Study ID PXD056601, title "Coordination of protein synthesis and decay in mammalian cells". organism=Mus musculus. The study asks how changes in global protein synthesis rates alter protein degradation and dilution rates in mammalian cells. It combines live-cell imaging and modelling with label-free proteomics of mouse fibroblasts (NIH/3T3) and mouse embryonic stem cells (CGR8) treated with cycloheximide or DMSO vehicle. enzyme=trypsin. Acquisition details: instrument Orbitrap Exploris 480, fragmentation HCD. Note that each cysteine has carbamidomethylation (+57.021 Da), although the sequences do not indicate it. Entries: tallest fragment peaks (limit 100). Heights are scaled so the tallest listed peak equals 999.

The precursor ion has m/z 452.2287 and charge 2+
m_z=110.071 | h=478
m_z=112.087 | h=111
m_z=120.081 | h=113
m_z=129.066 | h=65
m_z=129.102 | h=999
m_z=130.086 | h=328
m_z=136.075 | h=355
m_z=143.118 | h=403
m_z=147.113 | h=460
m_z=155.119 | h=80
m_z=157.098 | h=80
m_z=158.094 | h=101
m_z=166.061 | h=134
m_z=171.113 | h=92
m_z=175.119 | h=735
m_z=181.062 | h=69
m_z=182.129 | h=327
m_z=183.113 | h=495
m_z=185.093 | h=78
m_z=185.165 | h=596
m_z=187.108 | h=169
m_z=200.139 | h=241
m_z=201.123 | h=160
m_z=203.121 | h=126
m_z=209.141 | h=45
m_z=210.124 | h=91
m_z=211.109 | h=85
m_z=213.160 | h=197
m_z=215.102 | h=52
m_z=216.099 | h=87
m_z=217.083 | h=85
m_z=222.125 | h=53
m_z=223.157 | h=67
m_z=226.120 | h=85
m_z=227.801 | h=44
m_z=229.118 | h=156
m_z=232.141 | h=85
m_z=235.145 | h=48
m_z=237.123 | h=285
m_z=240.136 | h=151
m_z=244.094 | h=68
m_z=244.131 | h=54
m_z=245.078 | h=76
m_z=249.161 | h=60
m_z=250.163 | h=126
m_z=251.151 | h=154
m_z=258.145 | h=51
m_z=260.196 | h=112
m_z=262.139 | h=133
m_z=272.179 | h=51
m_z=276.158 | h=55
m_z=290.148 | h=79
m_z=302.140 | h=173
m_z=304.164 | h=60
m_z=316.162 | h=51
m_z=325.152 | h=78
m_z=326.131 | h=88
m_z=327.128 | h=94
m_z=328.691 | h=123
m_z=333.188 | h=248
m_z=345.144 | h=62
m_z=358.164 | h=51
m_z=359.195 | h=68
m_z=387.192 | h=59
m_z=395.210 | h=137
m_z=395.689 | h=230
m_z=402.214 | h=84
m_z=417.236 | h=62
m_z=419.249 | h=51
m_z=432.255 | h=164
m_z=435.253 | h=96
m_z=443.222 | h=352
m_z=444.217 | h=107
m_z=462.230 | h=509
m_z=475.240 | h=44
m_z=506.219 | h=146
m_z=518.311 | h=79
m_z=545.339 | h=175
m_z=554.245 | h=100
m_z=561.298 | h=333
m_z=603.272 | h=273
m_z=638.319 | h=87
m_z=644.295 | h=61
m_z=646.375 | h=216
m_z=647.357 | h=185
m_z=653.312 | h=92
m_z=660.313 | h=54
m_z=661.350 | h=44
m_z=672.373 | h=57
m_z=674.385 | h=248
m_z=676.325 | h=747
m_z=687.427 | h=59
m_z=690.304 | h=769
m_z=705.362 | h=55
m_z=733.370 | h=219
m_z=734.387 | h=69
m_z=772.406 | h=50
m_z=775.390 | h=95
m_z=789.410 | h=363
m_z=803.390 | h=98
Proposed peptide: QVDVETGR [0.99]
PTMs: none; Elemental formula: C36H62N12O15; Precursor mass error: -3.2 ppm; Explained intensity: 24%; Backbone bonds with an ion: 7 of 7; From protein: MKIAA0187 protein (Bms1, Q6ZQH0); Protein's organism: Mus musculus
Ions assigned: 175.119 y1, 232.141 y2, 333.188 y3, 462.230 y4, 561.298 y5, 676.325 y6, 775.390 y7, 158.094 y1-NH3, 316.162 y3-NH3, 444.217 y4-H2O, 210.124 b2-H2O, 211.109 b2-NH3, 325.152 b3-H2O, 326.131 b3-NH3, 554.245 b5-NH3, 200.139 a2, 443.222 prec-H2O^2, 112.087 imm. R-NH3
Likely interfering peptide: VISPSEDR/2 at m/z 451.73, with 213.160 b2, 290.148 y2, 506.219 y4, 603.272 y5, 690.304 y6, 803.390 y7